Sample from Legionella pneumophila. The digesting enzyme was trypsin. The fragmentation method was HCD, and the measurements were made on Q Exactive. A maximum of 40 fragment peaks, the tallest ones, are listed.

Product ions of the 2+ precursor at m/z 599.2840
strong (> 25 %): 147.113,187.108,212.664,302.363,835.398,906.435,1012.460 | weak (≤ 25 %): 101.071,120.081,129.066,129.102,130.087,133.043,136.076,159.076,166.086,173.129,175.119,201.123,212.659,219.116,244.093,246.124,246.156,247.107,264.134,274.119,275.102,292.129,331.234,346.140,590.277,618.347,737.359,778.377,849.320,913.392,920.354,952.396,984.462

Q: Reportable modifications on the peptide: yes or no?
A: Yes, list carbamidomethylation on C5 and deamidation on Q8.

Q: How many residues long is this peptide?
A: The peptide is 11 residues long.

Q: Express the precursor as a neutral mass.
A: (m/z − 1.00728) × 2 = 1196.553 Da.

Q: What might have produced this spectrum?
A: QYAGC(cam)SAQ(deam)ALK [95%]

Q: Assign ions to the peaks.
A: 147.113 -> y1+ +K, 331.234 -> y3+ +AL, 618.347 -> y6+ +SAQ(deam), 778.377 -> y7+ +C(cam), 835.398 -> y8+ +G, 906.435 -> y9+ +A, 292.129 -> b2+ +QY, 129.102 -> y1-H2O+, 130.087 -> y1-NH3+, 274.119 -> b2-H2O+, 275.102 -> b2-NH3+, 346.140 -> b3-NH3+, 849.320 -> b8-H2O+, 920.354 -> b9-H2O+, 101.071 -> a1+, 264.134 -> a2+, 590.277 -> precursor-H2O++, 133.043 -> Imm-C(cam), 136.076 -> Imm-Y

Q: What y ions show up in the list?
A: y1, y3, y6, y7, y8 and y9.

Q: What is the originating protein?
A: Protein IcmE (DotG) (NCTC12000_00585, A0A378K1N3), residues 400 to 410 (not unique: other genes encoding it, 3).